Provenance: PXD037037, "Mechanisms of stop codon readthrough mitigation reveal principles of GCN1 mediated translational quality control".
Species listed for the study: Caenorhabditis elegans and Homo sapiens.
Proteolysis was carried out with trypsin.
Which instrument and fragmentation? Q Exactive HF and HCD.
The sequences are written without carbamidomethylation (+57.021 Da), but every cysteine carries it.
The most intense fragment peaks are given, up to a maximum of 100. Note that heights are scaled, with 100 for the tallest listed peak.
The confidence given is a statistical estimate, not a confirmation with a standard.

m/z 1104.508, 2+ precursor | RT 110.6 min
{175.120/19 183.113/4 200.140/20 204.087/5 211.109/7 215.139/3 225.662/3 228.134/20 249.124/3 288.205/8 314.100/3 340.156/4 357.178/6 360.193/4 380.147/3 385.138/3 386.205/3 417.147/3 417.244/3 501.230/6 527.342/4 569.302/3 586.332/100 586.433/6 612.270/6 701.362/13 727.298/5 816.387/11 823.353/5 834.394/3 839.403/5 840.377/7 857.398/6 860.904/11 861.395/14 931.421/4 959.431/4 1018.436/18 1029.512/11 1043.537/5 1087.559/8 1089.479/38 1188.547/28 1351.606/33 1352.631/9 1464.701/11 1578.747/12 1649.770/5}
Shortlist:
1. NLEDSANLYVASDDDPSNLR [confident]
PTMs: none; Formula: C91H142N26O38; Explained intensity: 76%; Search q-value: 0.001; Measured neutral mass: 2207.001 Da; Peptide ends: one end was not made by the enzyme
What each peak is:
- 175.12: y1+
- 200.14: a2+
- 211.11: b2-NH3+
- 228.13: b2+
- 288.21: y2+
- 340.16: b3-NH3+
- 357.18: b3+
- 386.21: int SANL
- 569.30: y5-NH3+
- 586.33: y5+
- 612.27: b6-H2O+
- 701.36: y6+
- 727.30: b7-NH3+
- 816.39: y7+
- 839.40: b8-H2O+
- 840.38: b8-NH3+
- 857.40: b8+
- 931.42: y8+
- 1018.44: y9+
- 1089.48: y10+
- 1188.55: y11+
- 1351.61: y12+
- 1464.70: y13+
- 1578.75: y14+
- 1649.77: y15+